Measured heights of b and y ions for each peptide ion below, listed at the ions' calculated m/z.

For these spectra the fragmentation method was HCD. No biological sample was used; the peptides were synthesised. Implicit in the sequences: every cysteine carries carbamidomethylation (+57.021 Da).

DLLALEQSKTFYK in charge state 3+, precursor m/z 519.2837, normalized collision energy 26
> 147.113   2 [y1]
> 229.118   26 [b2]
> 310.176   2 [y2]
> 342.202   6 [b3]
> 413.239   2 [b4]
> 515.764   7 [y8^2+]
> 572.306   25 [y9^2+]
> 607.824   73 [y10^2+]
> 655.366   2 [b6]
> 664.366   100 [y11^2+]
> 773.419   3 [y6]
> 901.478   4 [y7]
> 1030.520   3 [y8]
> 1143.604   1 [y9]

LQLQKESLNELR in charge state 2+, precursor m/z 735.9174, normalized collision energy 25
> 175.119   12 [y1]
> 242.150   100 [b2]
> 288.203   31 [y2]
> 355.234   29 [b3]
> 417.246   6 [y3]
> 483.293   17 [b4]
> 494.775   8 [y8^2+]
> 531.289   13 [y4]
> 558.804   9 [y9^2+]
> 611.388   7 [b5]
> 615.346   88 [y10^2+]
> 644.373   10 [y5]
> 679.375   27 [y11^2+]
> 731.405   43 [y6]
> 740.430   16 [b6]
> 827.462   4 [b7]
> 860.447   69 [y7]
> 988.542   59 [y8]
> 1054.589   2 [b9]
> 1116.601   41 [y9]
> 1183.632   9 [b10]
> 1229.685   44 [y10]
> 1296.716   3 [b11]

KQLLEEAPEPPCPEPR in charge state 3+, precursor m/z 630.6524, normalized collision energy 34
> 175.119   6 [y1]
> 249.637   1 [y4^2+]
> 257.161   2 [b2]
> 272.172   39 [y2]
> 329.652   4 [y5^2+]
> 370.245   4 [b3]
> 378.179   19 [y6^2+]
> 406.729   1 [b7^2+]
> 426.705   100 [y7^2+]
> 483.329   5 [b4]
> 498.267   27 [y4]
> 539.753   1 [y9^2+]
> 612.372   6 [b5]
> 658.298   10 [y5]
> 741.414   11 [b6]
> 755.350   48 [y6]
> 812.451   34 [b7]
> 852.403   53 [y7]
> 909.504   2 [b8]
> 981.446   2 [y8]
> 1038.547   16 [b9]
> 1078.499   6 [y9]

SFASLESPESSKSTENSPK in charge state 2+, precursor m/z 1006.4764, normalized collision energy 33
> 235.108   35 [b2]
> 244.166   21 [y2]
> 306.145   22 [b3]
> 393.177   12 [b4]
> 645.812   14 [y12^2+]
> 689.328   13 [y13^2+]
> 762.363   19 [y7]
> 810.392   20 [y15^2+]
> 977.490   15 [y9]
> 1064.522   19 [y10]
> 1193.564   16 [y11]
> 1290.617   100 [y12]
> 1377.649   79 [y13]
> 1506.692   20 [y14]
> 1706.808   15 [y16]

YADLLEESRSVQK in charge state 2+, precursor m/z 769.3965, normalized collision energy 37
> 147.113   8 [y1]
> 235.108   30 [b2]
> 275.171   6 [y2]
> 350.135   100 [b3]
> 461.272   3 [y4]
> 463.219   11 [b4]
> 481.749   2 [y8^2+]
> 538.291   5 [y9^2+]
> 576.303   8 [b5]
> 594.833   5 [y10^2+]
> 617.373   3 [y5]
> 652.346   6 [y11^2+]
> 687.865   3 [y12^2+]
> 704.405   23 [y6]
> 833.448   29 [y7]
> 962.490   63 [y8]
> 1075.574   49 [y9]
> 1077.521   3 [b9]
> 1164.553   5 [b10]
> 1188.658   12 [y10]
> 1263.622   4 [b11]
> 1303.685   16 [y11]
> 1374.722   4 [y12]
> 1391.680   3 [b12]